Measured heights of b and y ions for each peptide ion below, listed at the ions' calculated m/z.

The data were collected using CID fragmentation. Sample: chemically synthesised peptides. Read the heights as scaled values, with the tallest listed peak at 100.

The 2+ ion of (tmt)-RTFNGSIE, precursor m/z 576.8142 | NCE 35
261.145 6 y2
374.719 12 b4++
386.271 5 b1
403.230 10 b5++
405.198 1 y4
446.746 100 b6++
487.319 2 b2
503.288 39 b7++
519.241 2 y5
634.387 3 b3
666.309 1 y6
748.430 3 b4
805.452 4 b5
892.484 27 b6
1005.568 6 b7

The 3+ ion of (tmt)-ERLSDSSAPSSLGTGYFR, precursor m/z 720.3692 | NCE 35
258.161 7 b2++
271.640 3 y4++
314.703 5 b3++
322.187 2 y2
358.219 7 b4++
359.213 7 b1
407.216 3 y7++
415.732 95 b5++
459.248 16 b6++
485.251 10 y3
494.248 5 y9++
502.764 38 b7++
515.314 9 b2
538.283 66 b8++
542.272 29 y4
542.775 21 y10++
578.293 7 y11++
586.809 26 b9++
621.809 10 y12++
628.398 5 b3
630.325 26 b10++
643.320 19 y5
665.325 24 y13++
673.841 31 b11++
700.341 100 y6
730.383 12 b12++
758.894 19 b13++
766.355 2 y15++
809.418 9 b14++
813.425 28 y7
822.897 2 y16++
830.457 14 b5
837.928 22 b15++
900.457 38 y8
917.489 3 b6
919.460 19 b16++
987.489 40 y9
992.994 21 b17++
1004.521 10 b7
1075.558 43 b8
1084.542 62 y10
1155.579 5 y11
1242.611 5 y12
1329.643 36 y13

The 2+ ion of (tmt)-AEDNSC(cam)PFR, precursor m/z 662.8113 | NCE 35
301.207 8 b1
390.677 2 y6++
419.240 9 y3
430.250 15 b2
448.190 3 y7++
545.277 100 b3
579.271 5 y4
666.303 1 y5
746.352 11 b5
780.346 97 y6
895.373 16 y7
906.382 37 b6
1024.415 12 y8
1150.504 14 b8

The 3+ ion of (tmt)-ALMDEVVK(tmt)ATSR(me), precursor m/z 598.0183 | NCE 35
189.135 4 y1
301.207 7 b1
377.214 2 y3
403.258 3 y5++
414.291 7 b2
448.251 5 y4
452.793 4 y6++
502.327 18 y7++
545.332 10 b3
566.848 100 y8++
624.361 6 y9++
660.359 45 b4
672.902 15 b8++
689.882 7 y10++
708.420 13 b9++
746.424 20 y11++
758.944 7 b10++
789.401 24 b5
802.460 16 b11++
805.509 4 y5
888.470 7 b6
904.578 3 y6
987.538 3 b7

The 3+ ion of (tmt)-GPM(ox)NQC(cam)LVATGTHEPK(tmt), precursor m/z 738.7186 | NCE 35
301.689 4 y3++
370.219 7 y4++
376.276 21 y1
420.742 4 y5++
449.253 7 y6++
473.328 100 y2
499.777 11 y7++
531.280 4 b3
535.296 11 y8++
584.830 14 y9++
602.371 21 y3
721.387 18 y11++
773.381 7 b5
806.892 21 b13++
840.478 11 y5
842.438 7 y13++
871.414 36 b14++
897.499 14 y6
919.940 14 b15++
933.412 7 b6
998.547 11 y7
1046.496 7 b7
1069.584 11 y8
1145.564 11 b8
1216.602 7 b9
1317.649 7 b10
1475.718 4 b12

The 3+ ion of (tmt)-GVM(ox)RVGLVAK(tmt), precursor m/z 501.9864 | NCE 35
188.642 3 y1++
273.694 8 y3++
287.192 7 b1
330.236 4 y4++
345.202 22 b4++
358.747 85 y5++
376.276 39 y1
386.260 16 b2
394.736 5 b5++
408.281 4 y6++
423.247 7 b6++
447.313 100 y2
486.332 27 y7++
529.323 19 b8++
533.295 7 b3
546.381 55 y3
559.849 5 y8++
564.842 14 b9++
609.384 5 y9++
659.465 11 y4
689.397 3 b4
716.487 20 y5
815.555 27 y6
845.486 4 b6

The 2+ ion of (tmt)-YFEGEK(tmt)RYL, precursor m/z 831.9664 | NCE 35
393.234 19 b1
404.766 10 y4++
451.266 3 y3
497.798 19 y6++
540.302 17 b2
562.319 1 y7++
606.837 5 b6++
635.853 7 y8++
669.345 59 b3
684.887 63 b7++
726.366 14 b4
766.419 47 b8++
808.524 100 y4
855.409 66 b5
937.567 3 y5
994.588 62 y6
1123.631 12 y7
1212.667 4 b6
1270.699 25 y8

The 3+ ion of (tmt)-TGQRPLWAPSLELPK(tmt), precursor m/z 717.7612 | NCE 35
237.168 2 y2++
331.218 3 b1
336.703 4 b4++
376.276 21 y1
388.239 1 b2
414.773 2 y5++
441.772 3 b6++
473.328 100 y2
506.816 6 y7++
516.298 2 b3
534.811 16 b7++
542.334 2 y8++
570.330 29 b8++
586.413 21 y3
618.856 4 b9++
662.372 26 b10++
672.399 11 b4
691.916 2 y10++
740.442 11 y11++
769.452 11 b5
783.435 56 b12++
818.493 3 y12++
828.539 5 y5
839.978 64 b13++
882.536 2 b6
888.504 5 b14++
911.033 9 y14++
915.571 4 y6
1012.624 20 y7
1068.615 4 b7
1083.661 4 y8
1139.652 12 b8
1269.740 1 y9
1323.737 1 b10
1479.877 2 y11
1565.864 3 b12
1678.948 4 b13

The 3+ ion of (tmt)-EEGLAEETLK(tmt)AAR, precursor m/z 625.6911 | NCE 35
175.119 2 y1
246.156 3 y2
317.193 7 y3
337.729 3 y4++
359.213 18 b1
394.271 7 y5++
444.795 52 y6++
488.255 29 b2
509.316 58 y7++
545.277 19 b3
573.838 12 y8++
609.356 17 y9++
658.361 44 b4
665.898 8 y10++
674.451 9 y4
694.409 65 y11++
729.398 40 b5
758.930 56 y12++
779.940 64 b10++
787.535 7 y5
815.459 64 b11++
850.977 86 b12++
858.441 100 b6
888.583 9 y6
987.483 28 b7
1017.625 5 y7
1088.531 6 b8
1146.668 4 y8
1201.615 3 b9
1217.705 5 y9

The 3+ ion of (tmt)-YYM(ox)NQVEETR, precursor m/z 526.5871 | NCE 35
175.119 5 y1
276.167 29 y2
317.164 3 y5++
381.193 3 y6++
405.209 22 y3
438.215 12 y7++
511.732 41 y8++
534.252 76 y4
556.297 50 b2
593.264 3 y9++
633.320 100 y5
703.332 17 b3
761.379 10 y6
817.375 3 b4
875.422 24 y7

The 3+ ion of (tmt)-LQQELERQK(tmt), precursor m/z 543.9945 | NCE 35
330.721 11 y3++
343.254 5 b1
376.276 100 y1
451.785 20 y5++
471.313 7 b2
504.334 12 y2
516.306 16 y6++
563.825 9 b7++
580.335 3 y7++
599.371 6 b3
627.854 6 b8++
644.365 11 y8++
660.435 2 y3
728.414 27 b4
789.478 1 y4
841.498 4 b5
970.541 5 b6